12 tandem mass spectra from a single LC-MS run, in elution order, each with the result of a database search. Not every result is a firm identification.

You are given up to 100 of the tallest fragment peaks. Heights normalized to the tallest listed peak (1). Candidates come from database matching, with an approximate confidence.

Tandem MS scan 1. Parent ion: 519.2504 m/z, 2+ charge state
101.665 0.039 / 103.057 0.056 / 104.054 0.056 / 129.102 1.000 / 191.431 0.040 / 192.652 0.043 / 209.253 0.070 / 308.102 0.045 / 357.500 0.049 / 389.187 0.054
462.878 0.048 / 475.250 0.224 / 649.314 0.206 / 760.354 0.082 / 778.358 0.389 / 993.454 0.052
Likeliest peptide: MKESSPSGSK
Estimated confidence: highly likely
Other candidates: none close
Error: +0.3 ppm
Bond coverage: 3 of 9
Precursor neutral mass: 1036.486 Da
Fragment matches: 129.102 y_1-H2O | 778.358 y_8 | 475.250 y_5 | 649.314 y_7 | 760.354 y_8-H2O | 104.054 Imm-M | 389.187 b_3

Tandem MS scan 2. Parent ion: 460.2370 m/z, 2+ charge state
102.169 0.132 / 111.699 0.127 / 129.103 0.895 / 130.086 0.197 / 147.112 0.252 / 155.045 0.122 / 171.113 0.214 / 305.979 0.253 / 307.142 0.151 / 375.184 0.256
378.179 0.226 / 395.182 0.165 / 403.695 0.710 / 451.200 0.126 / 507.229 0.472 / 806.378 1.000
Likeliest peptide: IGNKEAC(cam)K
Estimated confidence: almost certain
Other candidates: none close
Error: +0.2 ppm
Bond coverage: 6 of 7
Precursor neutral mass: 918.459 Da
Fragment matches: 806.378 y_7 | 129.103 y_1-H2O | 403.695 y_7++ | 507.229 y_4 | 375.184 y_6++ | 147.112 y_1 | 378.179 y_3 | 171.113 b_2 | 130.086 y_1-NH3 | 395.182 y_7-NH3++ | 307.142 y_2

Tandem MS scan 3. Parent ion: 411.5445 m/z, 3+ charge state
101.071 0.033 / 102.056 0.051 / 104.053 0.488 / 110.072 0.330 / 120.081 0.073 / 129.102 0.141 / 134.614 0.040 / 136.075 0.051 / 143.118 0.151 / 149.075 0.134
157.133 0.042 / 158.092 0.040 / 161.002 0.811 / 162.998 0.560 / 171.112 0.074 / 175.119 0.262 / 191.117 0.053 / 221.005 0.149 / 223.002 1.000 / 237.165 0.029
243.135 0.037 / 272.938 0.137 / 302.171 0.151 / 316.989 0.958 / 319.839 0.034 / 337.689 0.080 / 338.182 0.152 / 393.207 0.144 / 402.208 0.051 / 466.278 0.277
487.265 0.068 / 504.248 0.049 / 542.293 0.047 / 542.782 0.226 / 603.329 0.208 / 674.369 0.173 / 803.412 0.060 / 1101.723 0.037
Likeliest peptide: MQGLEAHKYR
Estimated confidence: almost certain
Other candidates: none close
Error: -1.2 ppm
Bond coverage: 7 of 9
Precursor neutral mass: 1231.612 Da
Fragment matches: 104.053 Imm-M | 110.072 Imm-H | 466.278 y_3 | 175.119 y_1 | 542.782 y_9-NH3++ | 603.329 y_4 | 674.369 y_5 | 338.182 y_2 | 302.171 y_4++ | 393.207 y_6-H2O++ | 337.689 y_5++ | 487.265 y_8++ | 803.412 y_6 | 102.056 Imm-E | 136.075 Imm-Y | 402.208 y_6++ | 542.293 y_9-H2O++ | 158.092 y_1-NH3 | 101.071 Imm-Q

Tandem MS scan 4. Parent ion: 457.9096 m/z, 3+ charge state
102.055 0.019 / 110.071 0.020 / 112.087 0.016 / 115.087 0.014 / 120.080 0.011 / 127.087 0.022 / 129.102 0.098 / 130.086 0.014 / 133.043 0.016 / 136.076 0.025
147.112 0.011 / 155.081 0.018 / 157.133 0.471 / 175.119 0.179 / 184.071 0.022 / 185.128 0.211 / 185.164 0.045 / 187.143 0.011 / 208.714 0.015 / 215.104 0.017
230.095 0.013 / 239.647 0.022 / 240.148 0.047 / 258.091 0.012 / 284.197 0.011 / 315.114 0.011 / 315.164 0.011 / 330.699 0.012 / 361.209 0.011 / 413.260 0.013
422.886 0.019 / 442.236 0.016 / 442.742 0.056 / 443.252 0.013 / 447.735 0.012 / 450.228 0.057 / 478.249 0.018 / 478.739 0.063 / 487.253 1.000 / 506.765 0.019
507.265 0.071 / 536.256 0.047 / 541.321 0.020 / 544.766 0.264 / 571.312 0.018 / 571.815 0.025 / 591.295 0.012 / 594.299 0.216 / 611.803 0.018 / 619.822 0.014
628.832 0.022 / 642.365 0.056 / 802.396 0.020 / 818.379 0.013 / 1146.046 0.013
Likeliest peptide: ALVDGPC(cam)TQVRR
Estimated confidence: highly likely
Other candidates: none close
Error: -1.4 ppm
Bond coverage: 4 of 11
Precursor neutral mass: 1370.707 Da
Fragment matches: 487.253 y_8++ | 157.133 a_2 | 544.766 y_9++ | 594.299 y_10++ | 185.128 b_2 | 175.119 y_1 | 478.739 y_8-NH3++ | 450.228 y_7-NH3++ | 642.365 y_5-NH3 | 536.256 y_9-NH3++ | 127.087 internal GP-CO | 802.396 y_6-NH3 | 541.321 y_4-NH3 | 155.081 internal GP | 478.249 y_8-H2O++ | 215.104 internal VD | 112.087 Imm-R-NH3 | 133.043 Imm-C(cam) | 413.260 y_3-NH3 | 230.095 internal PC(cam)-CO | 258.091 internal PC(cam) | 315.114 internal GPC(cam) | 284.197 b_3

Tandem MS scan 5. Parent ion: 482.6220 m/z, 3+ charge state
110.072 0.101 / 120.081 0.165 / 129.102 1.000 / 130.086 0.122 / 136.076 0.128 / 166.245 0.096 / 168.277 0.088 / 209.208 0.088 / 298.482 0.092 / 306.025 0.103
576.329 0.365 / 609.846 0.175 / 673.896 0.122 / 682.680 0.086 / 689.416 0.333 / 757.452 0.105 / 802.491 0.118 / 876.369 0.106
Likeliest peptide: VKTDTVLILC(cam)RK
Estimated confidence: highly likely
Other candidates: none close
Error: +0.4 ppm
Bond coverage: 5 of 11
Precursor neutral mass: 1444.844 Da
Fragment matches: 129.102 y_1-H2O | 576.329 y_4 | 689.416 y_5 | 609.846 y_10++ | 130.086 y_1-NH3 | 673.896 y_11++ | 802.491 y_6 | 757.452 b_7

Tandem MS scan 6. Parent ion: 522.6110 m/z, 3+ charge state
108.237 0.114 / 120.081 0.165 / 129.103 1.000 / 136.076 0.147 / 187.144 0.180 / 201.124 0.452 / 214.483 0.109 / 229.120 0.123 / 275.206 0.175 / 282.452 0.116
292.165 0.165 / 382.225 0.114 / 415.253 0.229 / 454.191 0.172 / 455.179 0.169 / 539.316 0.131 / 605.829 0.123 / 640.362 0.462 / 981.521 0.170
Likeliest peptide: QDLDINNITTYKK
Estimated confidence: highly likely
Other candidates: none close
Error: +0.9 ppm
Bond coverage: 4 of 12
Precursor neutral mass: 1564.811 Da
Fragment matches: 129.103 y_1-H2O | 640.362 y_5 | 275.206 y_2 | 454.191 b_4-H2O | 981.521 y_8 | 455.179 b_4-NH3 | 136.076 Imm-Y | 539.316 y_4

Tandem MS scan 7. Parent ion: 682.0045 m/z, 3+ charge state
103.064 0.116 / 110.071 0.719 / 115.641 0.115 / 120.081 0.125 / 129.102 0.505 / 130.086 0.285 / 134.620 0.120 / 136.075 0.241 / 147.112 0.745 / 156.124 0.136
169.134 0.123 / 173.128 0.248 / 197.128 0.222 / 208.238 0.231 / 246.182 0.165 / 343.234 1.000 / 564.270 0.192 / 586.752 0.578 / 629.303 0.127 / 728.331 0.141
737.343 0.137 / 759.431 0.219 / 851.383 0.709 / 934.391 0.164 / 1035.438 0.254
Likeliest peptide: GDREAFEETHLTSLDPVK
Estimated confidence: highly likely
Other candidates: none close
Error: +0.4 ppm
Bond coverage: 8 of 17
Precursor neutral mass: 2042.992 Da
Fragment matches: 343.234 y_3 | 147.112 y_1 | 110.071 Imm-H | 851.383 b_15++ | 586.752 b_10++ | 129.102 y_1-H2O | 130.086 y_1-NH3 | 1035.438 b_9 | 197.128 internal PV | 759.431 y_7 | 246.182 y_2 | 934.391 b_8 | 728.331 b_13-H2O++ | 737.343 b_13++ | 120.081 Imm-F | 169.134 internal PV-CO

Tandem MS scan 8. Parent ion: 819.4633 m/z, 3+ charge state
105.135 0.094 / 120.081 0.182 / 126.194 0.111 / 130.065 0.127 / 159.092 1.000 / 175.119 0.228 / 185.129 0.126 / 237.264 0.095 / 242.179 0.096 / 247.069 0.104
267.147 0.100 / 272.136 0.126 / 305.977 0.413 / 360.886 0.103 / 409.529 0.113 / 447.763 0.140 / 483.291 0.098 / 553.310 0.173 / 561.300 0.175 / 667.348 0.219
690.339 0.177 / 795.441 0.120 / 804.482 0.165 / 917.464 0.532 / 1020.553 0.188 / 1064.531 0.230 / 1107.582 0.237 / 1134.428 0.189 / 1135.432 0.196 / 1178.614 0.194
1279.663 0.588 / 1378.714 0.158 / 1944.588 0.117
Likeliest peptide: RDPLANKVALVTASTDGIGFAIAR
Estimated confidence: almost certain
Other candidates: none close
Error: +5.4 ppm
Bond coverage: 12 of 23
Precursor neutral mass: 2455.368 Da
Fragment matches: 1279.663 y_13 | 1107.582 y_11 | 175.119 y_1 | 667.348 b_6 | 1178.614 y_12 | 1020.553 y_10 | 120.081 Imm-F | 553.310 b_5 | 804.482 y_8 | 1378.714 y_14 | 447.763 b_8++ | 272.136 b_2 | 795.441 b_7

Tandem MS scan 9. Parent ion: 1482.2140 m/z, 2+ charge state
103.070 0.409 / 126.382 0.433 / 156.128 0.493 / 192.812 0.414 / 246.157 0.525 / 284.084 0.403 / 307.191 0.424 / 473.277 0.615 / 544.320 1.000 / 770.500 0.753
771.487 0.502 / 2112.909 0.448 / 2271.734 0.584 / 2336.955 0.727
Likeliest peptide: LLTLEQPQGDSM(ox)M(ox)TC(cam)EQAQLLANLAR
Estimated confidence: about even
Other candidates: none close
Precursor neutral mass: 2962.413 Da
Fragment matches: 544.320 y_5 | 770.500 y_7 | 473.277 y_4 | 246.157 y_2

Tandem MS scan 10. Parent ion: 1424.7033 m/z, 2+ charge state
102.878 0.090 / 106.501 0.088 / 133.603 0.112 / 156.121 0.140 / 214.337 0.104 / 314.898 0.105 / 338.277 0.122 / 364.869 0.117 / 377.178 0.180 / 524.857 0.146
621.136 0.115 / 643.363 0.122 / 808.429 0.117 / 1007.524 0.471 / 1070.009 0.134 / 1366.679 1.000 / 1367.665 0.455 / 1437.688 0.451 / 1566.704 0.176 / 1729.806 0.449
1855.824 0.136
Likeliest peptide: YVNLGLC(cam)SLVYEAPFDAQASLYQAR
Estimated confidence: highly likely
Other candidates: none close
Error: +0.7 ppm
Bond coverage: 6 of 24
Precursor neutral mass: 2847.392 Da
Fragment matches: 1366.679 y_12 | 1007.524 y_9 | 1437.688 y_13 | 1729.806 y_15 | 377.178 b_3 | 808.429 y_7

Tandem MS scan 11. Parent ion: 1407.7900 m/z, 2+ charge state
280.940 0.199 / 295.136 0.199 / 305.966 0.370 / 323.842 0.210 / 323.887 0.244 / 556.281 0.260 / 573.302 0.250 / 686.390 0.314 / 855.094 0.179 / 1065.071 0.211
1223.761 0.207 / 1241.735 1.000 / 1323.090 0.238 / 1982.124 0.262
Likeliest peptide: NPTLFIFAENDVVIPLKDVSLLTQK
Estimated confidence: about even
Other candidates: none close
Precursor neutral mass: 2813.565 Da
Fragment matches: 1241.735 y_11 | 686.390 b_6 | 1982.124 y_18 | 556.281 b_5-NH3 | 573.302 b_5 | 295.136 b_3-H2O

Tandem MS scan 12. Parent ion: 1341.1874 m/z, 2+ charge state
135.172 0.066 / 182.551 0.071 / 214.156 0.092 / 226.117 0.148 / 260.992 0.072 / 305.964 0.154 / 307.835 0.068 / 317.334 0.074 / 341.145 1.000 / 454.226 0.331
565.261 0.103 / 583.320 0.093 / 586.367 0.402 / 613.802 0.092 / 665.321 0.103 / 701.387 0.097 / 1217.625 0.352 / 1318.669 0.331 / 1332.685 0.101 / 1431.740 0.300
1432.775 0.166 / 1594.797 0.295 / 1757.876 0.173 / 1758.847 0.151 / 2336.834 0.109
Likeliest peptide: QLPQDLGTAYYLTSQAMVDNLALR
Estimated confidence: highly likely
Other candidates: none close
Error: +2.7 ppm
Bond coverage: 7 of 23
Precursor neutral mass: 2680.360 Da
Fragment matches: 341.145 internal PQD | 586.367 y_5 | 1217.625 y_11 | 454.226 internal LPQD | 1318.669 y_12 | 1431.740 y_13 | 1594.797 y_14 | 1757.876 y_15 | 226.117 internal PQ | 565.261 b_5-NH3 | 701.387 y_6 | 214.156 a_2

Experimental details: Organism of origin: Homo sapiens. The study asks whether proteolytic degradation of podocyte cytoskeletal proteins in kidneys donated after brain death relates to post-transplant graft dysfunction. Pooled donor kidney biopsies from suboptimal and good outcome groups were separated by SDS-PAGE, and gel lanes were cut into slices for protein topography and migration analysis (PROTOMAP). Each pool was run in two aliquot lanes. Sample conditions: run type: fraction series; material: kidney cortex biopsy, pooled; fraction: gel slice 18. The sample was digested using trypsin. Data acquired on Q Exactive HF.